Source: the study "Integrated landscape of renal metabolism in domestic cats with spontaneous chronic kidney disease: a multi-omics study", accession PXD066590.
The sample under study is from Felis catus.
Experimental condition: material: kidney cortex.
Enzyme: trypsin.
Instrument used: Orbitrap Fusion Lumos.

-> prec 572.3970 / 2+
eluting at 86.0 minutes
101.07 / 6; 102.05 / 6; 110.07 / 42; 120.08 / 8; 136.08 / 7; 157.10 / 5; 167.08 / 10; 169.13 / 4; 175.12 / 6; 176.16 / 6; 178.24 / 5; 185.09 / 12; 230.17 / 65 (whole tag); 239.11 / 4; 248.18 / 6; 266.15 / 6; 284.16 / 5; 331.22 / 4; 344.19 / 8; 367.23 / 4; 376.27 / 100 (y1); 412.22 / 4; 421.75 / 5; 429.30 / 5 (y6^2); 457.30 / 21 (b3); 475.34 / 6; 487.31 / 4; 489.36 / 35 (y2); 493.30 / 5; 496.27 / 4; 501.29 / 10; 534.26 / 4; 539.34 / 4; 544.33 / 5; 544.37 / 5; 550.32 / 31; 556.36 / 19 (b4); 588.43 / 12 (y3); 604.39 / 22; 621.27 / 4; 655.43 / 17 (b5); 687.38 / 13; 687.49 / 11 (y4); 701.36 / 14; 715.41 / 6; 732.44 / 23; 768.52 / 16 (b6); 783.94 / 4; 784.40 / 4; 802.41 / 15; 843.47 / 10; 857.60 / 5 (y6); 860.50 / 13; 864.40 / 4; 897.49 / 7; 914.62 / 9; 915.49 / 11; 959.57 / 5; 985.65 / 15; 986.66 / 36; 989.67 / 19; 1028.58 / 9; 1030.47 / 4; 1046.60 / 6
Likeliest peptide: [TMT6plex]-GGLVVLK[TMT6plex]
Match confidence: 0.95
Share of listed intensity explained: 38%; Cleavages seen: 5 of 6; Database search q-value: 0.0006; Taxon: Felis catus; Neutral mass: 1142.779 Da